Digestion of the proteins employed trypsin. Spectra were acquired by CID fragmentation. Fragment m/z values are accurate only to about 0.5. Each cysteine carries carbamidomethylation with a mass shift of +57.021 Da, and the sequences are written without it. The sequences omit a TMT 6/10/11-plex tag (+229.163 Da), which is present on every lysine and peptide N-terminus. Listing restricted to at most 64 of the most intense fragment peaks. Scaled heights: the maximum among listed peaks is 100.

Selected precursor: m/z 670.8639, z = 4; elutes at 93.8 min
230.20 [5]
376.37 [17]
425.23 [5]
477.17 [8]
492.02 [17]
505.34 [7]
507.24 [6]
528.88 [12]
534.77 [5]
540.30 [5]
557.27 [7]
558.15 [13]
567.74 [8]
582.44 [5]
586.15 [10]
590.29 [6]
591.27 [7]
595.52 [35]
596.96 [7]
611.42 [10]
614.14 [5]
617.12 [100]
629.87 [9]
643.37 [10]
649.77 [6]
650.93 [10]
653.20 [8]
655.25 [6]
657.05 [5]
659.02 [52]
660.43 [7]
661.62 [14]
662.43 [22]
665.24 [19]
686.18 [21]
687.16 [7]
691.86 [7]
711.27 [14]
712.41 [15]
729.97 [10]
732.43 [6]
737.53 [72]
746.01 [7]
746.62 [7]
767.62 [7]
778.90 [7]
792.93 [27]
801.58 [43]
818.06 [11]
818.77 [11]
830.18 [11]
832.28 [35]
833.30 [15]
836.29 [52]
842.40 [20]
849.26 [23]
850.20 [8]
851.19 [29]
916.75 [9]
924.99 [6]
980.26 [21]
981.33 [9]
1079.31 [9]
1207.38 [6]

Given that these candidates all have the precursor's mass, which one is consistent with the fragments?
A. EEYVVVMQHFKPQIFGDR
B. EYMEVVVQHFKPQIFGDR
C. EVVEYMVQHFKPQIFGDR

Best fit: C
Ion types: b and y; matched: 20 for A, 20 for B and 25 for C.

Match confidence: confident
Identified fragments:
| m/z | ion |
|---|---|
| 617.12 | b11+++ |
| 737.53 | y10++ |
| 836.29 | b17+++ |
| 801.58 | y11++ |
| 832.28 | y7 |
| 595.52 | y8++ |
| 851.19 | y12++ |
| 849.26 | b5 |
| 980.26 | b6 |
| 686.18 | b4 |
| 492.02 | y10+++ |
| 833.30 | y7 isotope |
| 729.97 | b14+++ |
| 981.33 | b6 isotope |
| 1079.31 | b7 |
| 567.74 | y12+++ |
| 850.20 | b5 isotope |
| 687.16 | b4 isotope |
| 557.27 | b3 |
| 1207.38 | b8 |
| 924.99 | b11++ |